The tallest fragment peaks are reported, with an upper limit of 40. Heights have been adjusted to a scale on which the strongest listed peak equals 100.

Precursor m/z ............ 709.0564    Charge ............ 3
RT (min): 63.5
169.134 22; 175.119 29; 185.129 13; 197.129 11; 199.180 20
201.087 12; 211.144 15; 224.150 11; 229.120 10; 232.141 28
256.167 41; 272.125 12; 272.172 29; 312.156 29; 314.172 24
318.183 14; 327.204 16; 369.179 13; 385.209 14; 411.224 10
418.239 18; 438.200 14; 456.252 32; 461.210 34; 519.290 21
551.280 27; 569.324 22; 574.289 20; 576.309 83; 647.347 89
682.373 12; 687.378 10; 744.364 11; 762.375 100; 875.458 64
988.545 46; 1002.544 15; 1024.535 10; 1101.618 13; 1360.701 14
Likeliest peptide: AALAELPVDGSIILDAGTTAAR [99%]
Calculated mass: 2124.1426 Da
Share of listed intensity explained: 77%
Bond coverage: 14 of 21
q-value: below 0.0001
Observed mass: 2124.147 Da
Peak annotations:
m/z 175.12: y1
m/z 418.24: y4
m/z 519.29: y5
m/z 576.31: y6
m/z 647.35: y7
m/z 762.38: y8
m/z 875.46: y9
m/z 988.55: y10
m/z 1101.62: y11
m/z 1360.70: y14
m/z 256.17: b3
m/z 327.20: b4
m/z 456.25: b5
m/z 569.32: b6
m/z 1024.54: b11
m/z 744.36: y8-H2O
m/z 169.13: int. PV-CO
m/z 185.13: int. AL
m/z 197.13: int. PV
m/z 201.09: int. AE
m/z 211.14: int. LP
m/z 229.12: int. LD
m/z 272.13: int. VDG
m/z 312.16: int. PVD
m/z 314.17: int. LAE
m/z 369.18: int. PVDG
m/z 385.21: int. ALAE
m/z 411.22: int. AELP

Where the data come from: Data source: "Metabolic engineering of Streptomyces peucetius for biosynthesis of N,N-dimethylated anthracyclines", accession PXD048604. The sample derives from Streptomyces peucetius subsp. caesius. The industrial Streptomyces peucetius strain G001 was engineered with aclarubicin and rhodomycin pathway genes and a dnrS deletion to produce N,N-dimethylated anthracyclines. Label-free quantitative proteomics of the engineered strain MAG304, grown in E1 medium and harvested after 2, 3 or 4 days, was used to check whether the P450 DoxA is abundant enough. The peptides come from proteins digested with trypsin. Instrument: Q Exactive HF, HCD.